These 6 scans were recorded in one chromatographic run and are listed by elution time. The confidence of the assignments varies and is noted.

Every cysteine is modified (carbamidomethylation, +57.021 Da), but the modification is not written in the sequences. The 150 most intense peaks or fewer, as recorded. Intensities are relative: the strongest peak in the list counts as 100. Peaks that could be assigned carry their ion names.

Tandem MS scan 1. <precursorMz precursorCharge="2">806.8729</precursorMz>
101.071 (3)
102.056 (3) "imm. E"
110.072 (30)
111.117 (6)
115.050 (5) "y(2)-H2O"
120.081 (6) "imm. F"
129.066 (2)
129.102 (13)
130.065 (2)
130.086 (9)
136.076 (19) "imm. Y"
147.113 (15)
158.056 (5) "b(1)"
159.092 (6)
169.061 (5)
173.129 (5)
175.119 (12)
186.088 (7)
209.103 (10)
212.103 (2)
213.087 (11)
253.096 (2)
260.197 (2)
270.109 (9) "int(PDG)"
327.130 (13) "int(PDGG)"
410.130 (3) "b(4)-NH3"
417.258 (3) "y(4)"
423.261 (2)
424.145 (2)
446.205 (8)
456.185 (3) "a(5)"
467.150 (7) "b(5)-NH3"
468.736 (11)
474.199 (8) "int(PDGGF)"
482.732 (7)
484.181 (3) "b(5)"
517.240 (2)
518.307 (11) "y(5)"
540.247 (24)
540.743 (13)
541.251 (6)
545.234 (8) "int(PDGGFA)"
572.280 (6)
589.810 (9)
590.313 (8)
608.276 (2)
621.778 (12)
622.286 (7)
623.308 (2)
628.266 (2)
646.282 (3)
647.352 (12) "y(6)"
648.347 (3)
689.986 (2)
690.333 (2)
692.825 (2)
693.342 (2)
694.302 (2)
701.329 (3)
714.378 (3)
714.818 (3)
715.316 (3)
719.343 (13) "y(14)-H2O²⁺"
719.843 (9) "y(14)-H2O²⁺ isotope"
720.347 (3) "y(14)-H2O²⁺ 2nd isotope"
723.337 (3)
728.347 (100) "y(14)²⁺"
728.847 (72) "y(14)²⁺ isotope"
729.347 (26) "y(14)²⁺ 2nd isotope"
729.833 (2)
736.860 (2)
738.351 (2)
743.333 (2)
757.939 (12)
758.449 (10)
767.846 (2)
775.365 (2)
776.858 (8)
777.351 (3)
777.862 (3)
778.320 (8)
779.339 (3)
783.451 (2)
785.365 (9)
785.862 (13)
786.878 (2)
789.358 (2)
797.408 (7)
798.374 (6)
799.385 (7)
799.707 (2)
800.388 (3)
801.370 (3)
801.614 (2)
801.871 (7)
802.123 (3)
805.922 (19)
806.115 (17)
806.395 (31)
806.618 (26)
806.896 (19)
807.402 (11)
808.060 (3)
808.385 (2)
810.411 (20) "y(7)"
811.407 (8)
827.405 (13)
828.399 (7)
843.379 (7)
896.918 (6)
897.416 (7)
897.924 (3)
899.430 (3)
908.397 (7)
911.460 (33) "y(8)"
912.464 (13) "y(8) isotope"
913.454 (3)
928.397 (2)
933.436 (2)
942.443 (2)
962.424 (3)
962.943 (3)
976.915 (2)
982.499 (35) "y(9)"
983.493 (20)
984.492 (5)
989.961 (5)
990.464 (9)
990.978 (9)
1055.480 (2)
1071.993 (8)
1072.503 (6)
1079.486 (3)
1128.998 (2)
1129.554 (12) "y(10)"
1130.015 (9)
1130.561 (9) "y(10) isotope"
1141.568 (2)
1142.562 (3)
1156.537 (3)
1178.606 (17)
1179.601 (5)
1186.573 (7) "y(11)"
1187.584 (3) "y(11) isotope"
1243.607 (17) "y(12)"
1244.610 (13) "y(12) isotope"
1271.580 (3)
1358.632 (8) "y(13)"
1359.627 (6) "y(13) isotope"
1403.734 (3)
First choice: [Carbamyl]-NPDGGFATYETKRGG
Match probability: 0.99

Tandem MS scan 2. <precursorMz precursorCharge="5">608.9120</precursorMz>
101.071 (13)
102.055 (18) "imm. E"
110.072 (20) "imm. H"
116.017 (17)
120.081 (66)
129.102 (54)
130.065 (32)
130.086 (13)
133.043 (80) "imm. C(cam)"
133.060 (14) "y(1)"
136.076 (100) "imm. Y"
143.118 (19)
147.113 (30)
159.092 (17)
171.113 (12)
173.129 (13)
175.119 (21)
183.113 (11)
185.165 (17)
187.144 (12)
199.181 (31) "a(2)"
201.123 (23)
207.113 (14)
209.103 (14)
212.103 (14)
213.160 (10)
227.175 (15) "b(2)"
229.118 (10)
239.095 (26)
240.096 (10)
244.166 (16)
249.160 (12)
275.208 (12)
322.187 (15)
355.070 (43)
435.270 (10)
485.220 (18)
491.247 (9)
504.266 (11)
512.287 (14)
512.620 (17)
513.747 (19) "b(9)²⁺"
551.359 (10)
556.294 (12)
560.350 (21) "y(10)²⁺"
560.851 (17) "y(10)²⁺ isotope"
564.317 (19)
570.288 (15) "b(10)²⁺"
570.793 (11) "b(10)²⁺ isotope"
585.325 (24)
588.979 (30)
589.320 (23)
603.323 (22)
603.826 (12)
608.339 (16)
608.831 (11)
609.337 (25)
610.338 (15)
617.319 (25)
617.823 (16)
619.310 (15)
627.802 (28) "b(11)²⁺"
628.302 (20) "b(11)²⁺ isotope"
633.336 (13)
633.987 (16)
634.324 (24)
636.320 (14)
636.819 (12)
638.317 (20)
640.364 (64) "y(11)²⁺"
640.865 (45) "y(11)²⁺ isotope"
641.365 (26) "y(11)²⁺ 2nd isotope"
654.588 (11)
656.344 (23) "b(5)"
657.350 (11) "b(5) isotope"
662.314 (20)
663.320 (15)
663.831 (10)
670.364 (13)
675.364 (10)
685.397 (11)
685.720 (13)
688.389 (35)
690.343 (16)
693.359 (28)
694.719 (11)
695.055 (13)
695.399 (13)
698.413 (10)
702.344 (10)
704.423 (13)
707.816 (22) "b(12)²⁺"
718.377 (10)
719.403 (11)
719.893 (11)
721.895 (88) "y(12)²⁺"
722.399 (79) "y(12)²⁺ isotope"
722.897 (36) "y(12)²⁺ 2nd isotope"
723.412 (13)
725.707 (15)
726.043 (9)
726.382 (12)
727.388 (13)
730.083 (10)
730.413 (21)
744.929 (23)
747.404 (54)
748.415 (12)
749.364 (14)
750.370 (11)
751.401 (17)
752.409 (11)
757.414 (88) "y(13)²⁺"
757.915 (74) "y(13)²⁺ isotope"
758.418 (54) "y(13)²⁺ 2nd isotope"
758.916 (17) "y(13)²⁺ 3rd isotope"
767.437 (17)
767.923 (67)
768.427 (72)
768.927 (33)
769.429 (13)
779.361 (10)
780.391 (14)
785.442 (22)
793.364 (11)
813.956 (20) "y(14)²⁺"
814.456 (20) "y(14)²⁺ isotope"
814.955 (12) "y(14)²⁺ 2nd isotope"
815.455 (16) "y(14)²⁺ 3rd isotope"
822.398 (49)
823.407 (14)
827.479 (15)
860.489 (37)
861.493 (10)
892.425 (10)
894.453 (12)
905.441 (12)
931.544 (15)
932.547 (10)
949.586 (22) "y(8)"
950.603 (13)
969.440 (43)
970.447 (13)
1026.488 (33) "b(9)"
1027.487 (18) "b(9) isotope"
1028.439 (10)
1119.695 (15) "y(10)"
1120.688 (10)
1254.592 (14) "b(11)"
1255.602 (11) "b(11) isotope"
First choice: IIEHYPSEGLDCLAYCGIGKVYLKKN
Match probability: 0.90

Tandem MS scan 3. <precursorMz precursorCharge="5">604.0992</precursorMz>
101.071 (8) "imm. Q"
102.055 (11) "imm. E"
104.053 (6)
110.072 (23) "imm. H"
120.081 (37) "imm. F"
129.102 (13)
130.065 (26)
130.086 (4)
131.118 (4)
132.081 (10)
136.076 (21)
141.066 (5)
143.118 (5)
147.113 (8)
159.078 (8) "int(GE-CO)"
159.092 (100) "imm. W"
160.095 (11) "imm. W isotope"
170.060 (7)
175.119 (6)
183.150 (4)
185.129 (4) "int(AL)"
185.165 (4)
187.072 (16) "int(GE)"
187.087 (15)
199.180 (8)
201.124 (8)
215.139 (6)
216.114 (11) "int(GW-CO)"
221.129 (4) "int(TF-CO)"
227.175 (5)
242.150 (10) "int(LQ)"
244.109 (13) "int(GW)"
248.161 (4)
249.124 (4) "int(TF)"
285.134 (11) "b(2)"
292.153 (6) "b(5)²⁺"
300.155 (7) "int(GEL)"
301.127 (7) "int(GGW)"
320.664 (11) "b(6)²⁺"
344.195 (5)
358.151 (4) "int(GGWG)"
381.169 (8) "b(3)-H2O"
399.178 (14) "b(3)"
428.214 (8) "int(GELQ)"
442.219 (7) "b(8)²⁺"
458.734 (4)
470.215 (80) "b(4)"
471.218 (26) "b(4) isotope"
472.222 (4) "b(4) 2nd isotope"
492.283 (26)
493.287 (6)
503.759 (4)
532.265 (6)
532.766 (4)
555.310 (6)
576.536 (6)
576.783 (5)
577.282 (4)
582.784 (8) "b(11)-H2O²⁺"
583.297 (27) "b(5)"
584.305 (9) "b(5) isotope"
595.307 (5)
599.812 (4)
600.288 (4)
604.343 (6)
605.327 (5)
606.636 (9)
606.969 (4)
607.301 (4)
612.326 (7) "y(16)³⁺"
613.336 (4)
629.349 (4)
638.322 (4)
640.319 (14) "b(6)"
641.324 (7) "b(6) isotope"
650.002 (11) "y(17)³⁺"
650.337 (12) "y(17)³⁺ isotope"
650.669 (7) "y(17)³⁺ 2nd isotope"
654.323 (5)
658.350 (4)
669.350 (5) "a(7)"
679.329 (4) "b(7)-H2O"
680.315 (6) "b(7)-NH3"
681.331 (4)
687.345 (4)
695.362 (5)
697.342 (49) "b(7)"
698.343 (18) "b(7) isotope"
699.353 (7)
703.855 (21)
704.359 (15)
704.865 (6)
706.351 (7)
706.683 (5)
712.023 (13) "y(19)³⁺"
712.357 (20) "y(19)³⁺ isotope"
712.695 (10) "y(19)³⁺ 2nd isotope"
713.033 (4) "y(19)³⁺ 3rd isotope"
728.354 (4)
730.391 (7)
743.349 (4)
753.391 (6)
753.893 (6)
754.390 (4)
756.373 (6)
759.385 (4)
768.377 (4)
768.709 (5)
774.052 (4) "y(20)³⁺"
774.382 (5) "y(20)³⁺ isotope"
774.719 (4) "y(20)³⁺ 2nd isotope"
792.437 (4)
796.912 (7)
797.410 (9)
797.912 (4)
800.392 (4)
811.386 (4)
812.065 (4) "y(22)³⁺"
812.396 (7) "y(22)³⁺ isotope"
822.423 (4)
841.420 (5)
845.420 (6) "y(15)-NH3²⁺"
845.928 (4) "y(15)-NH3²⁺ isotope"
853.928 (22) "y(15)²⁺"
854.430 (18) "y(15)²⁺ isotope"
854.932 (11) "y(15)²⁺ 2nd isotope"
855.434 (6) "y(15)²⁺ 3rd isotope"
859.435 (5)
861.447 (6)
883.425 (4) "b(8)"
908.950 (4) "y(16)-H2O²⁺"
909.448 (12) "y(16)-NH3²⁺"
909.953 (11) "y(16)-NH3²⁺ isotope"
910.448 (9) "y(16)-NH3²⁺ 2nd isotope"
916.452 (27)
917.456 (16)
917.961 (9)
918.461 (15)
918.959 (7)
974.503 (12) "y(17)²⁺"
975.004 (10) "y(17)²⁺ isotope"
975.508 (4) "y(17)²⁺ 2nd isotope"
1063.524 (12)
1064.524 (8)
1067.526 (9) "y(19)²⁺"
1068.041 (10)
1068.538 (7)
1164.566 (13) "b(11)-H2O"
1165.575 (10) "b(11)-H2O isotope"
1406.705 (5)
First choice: HFNALGGWGELQN[Deamidated]SVKTFGETHPFTKL
Match probability: 0.70
Runners-up: HFNALGGWGELQ[Deamidated]NSVKTFGETHPFTKL (0.15)
The fragments leave the site open.

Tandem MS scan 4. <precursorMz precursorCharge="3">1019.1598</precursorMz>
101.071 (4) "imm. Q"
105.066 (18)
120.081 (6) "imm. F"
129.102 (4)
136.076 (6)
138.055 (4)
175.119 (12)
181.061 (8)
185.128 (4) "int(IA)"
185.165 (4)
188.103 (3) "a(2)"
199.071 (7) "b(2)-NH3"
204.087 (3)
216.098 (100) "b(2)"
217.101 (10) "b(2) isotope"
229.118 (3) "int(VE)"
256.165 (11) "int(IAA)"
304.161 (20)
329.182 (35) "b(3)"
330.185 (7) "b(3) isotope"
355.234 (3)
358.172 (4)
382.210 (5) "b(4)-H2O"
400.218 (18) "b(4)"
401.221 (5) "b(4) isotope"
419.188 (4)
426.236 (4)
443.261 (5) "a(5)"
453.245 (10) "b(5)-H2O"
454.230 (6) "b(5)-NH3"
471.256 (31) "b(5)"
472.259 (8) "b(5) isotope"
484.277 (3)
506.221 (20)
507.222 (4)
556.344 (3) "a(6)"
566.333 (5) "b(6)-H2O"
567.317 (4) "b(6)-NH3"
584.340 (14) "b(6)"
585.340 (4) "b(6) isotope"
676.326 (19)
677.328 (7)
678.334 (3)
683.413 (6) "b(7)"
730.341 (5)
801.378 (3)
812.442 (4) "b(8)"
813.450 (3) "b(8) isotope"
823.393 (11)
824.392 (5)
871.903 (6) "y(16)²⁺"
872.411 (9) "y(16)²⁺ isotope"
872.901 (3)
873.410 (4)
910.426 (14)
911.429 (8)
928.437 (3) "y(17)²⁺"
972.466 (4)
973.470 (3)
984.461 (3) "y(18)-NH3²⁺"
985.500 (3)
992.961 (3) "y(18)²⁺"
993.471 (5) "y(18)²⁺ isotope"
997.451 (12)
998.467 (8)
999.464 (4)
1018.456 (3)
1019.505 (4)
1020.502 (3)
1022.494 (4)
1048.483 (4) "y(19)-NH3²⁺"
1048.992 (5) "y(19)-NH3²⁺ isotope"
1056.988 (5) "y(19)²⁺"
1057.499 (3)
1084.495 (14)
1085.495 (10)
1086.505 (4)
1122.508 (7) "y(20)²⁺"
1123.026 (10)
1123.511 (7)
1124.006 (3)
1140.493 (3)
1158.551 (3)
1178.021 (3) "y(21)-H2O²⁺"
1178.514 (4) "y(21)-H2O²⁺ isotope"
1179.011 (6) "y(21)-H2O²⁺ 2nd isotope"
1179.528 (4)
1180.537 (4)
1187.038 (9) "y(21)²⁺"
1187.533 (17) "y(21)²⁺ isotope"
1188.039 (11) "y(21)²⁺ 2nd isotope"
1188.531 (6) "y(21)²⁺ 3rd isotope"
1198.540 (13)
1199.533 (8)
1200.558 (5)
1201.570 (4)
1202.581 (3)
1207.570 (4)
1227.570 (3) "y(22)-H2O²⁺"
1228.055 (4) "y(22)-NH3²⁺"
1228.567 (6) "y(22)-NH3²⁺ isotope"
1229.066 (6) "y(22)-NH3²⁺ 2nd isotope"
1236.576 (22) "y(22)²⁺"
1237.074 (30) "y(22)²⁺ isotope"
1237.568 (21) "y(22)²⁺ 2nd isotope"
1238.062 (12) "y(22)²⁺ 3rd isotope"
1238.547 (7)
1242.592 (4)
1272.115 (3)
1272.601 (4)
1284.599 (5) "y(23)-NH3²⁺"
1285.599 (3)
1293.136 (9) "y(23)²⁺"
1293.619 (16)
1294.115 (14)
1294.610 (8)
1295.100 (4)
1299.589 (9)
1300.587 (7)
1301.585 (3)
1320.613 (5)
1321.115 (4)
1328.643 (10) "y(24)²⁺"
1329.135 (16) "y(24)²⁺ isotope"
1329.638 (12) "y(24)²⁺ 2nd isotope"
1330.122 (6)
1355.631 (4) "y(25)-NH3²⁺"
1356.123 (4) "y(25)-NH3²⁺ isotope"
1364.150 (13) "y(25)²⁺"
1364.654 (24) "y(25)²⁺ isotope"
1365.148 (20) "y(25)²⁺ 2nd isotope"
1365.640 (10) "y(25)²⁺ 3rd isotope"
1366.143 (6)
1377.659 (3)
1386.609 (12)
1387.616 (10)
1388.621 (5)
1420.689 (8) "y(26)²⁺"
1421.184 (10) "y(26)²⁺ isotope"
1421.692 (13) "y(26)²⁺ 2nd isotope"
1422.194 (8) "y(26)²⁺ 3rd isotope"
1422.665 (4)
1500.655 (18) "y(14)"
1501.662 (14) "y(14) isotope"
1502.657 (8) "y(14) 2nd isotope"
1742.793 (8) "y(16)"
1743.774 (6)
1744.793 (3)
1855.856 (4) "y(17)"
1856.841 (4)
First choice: SQIAAIVEMQELKNSTN[Deamidated]SSSFGLSDERI
Match probability: 0.65
Runners-up: SQIAAIVEMQELKN[Deamidated]STNSSSFGLSDERI (0.20)
The fragments leave the site open.

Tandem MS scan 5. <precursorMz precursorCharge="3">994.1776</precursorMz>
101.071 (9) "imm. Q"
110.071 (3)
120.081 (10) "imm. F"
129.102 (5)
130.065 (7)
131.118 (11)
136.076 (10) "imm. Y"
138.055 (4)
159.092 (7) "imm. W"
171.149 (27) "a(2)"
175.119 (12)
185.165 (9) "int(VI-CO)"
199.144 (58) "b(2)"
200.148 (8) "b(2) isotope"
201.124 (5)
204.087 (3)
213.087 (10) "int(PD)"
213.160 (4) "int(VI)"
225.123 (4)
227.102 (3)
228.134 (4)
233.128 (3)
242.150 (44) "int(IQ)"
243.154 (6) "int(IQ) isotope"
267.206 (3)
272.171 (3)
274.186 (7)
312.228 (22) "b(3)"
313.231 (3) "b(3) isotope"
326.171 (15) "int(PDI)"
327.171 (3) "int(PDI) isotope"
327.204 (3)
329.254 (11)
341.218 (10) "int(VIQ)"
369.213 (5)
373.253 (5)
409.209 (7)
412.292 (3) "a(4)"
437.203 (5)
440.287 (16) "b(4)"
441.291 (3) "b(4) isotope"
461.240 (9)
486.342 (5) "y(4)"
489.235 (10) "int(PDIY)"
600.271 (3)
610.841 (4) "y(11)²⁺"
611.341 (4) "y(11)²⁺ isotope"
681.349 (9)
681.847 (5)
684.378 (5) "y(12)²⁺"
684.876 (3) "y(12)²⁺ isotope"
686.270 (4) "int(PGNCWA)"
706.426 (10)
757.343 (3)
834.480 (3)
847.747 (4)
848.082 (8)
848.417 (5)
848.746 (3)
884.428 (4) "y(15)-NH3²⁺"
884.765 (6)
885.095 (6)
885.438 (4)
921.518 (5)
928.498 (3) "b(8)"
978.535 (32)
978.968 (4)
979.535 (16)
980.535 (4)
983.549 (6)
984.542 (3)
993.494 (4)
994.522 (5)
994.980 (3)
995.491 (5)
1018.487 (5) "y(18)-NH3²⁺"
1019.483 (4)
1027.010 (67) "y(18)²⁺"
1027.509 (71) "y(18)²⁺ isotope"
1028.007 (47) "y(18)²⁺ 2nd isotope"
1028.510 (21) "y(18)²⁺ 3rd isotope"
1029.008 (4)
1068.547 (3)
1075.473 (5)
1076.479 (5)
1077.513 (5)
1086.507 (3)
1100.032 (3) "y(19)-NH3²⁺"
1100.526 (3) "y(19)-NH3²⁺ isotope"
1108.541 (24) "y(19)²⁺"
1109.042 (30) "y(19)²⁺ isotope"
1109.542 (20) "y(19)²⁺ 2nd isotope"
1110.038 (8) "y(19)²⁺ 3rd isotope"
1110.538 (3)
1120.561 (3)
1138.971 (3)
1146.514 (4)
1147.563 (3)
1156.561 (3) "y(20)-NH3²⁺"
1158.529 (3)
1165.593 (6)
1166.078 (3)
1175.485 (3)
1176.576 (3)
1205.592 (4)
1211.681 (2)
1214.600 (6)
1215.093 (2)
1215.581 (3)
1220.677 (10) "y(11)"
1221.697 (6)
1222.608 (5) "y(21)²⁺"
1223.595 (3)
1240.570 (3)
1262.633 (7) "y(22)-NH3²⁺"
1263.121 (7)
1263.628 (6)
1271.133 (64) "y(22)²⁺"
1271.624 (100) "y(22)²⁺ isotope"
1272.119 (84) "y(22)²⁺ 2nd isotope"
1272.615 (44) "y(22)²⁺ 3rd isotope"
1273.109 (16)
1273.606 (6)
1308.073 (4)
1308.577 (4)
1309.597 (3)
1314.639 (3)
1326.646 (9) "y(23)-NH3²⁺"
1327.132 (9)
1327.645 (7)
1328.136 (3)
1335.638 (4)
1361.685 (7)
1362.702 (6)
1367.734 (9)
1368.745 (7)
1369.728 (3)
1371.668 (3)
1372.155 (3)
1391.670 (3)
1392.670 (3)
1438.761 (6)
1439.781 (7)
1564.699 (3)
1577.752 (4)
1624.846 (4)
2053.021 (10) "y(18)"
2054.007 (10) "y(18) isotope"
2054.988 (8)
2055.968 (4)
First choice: VVIQPDIYPGNCWAFKGSQ[Deamidated]GYLVVRL
Match probability: 0.90

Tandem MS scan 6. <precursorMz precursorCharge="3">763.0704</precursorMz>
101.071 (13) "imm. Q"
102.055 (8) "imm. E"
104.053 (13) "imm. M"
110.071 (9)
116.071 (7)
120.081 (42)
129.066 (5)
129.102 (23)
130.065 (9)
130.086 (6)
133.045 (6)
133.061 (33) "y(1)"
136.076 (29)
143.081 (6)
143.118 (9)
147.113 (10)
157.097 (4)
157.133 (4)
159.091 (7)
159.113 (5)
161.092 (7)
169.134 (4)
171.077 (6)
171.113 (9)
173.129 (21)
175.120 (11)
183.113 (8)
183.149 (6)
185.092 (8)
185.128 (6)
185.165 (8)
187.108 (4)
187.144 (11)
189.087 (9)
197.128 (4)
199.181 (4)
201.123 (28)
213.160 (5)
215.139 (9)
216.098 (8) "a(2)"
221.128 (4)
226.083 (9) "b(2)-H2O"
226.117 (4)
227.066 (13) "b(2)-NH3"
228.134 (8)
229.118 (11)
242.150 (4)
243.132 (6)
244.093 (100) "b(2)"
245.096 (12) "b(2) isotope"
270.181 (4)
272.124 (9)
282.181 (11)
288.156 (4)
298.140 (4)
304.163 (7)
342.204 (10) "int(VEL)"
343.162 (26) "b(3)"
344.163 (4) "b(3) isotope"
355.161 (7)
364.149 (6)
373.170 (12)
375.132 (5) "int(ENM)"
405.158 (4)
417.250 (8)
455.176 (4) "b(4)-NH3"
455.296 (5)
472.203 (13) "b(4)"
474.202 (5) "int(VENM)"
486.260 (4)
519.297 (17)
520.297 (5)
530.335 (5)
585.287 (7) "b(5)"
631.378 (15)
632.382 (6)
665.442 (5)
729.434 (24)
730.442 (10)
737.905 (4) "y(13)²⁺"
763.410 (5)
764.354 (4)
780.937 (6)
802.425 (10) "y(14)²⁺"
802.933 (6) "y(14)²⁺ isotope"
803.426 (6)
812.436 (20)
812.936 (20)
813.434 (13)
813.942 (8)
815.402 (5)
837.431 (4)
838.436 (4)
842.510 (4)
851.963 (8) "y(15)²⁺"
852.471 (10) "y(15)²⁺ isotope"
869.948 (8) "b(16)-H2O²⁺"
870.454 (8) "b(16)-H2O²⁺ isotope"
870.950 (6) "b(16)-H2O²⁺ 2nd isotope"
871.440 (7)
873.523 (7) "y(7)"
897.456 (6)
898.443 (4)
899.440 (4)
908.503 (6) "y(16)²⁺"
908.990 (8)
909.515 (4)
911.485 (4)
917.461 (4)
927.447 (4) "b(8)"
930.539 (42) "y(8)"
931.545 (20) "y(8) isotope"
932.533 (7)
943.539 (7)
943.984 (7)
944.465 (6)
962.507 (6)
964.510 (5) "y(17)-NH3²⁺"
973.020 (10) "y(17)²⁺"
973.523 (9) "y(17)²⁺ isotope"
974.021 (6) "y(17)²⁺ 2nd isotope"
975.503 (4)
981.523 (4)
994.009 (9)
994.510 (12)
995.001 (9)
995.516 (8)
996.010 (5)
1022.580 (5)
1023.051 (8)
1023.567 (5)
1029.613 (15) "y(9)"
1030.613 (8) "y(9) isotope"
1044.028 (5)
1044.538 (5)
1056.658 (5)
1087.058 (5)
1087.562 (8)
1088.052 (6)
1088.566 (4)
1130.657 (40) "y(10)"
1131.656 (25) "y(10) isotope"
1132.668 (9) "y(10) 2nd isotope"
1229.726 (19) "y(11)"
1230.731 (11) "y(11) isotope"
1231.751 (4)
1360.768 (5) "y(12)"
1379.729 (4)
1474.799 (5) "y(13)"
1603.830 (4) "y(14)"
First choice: DQVELVENMVTVGKTILERN
Match probability: 0.99

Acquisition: The sample comes from Homo sapiens. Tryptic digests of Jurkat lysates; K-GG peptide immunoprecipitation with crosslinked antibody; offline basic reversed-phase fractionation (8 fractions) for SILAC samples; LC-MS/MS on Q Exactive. Recorded for this sample: extract: K-GG peptide immunoprecipitation; dose: 15 mg protein input. Fragmentation: HCD.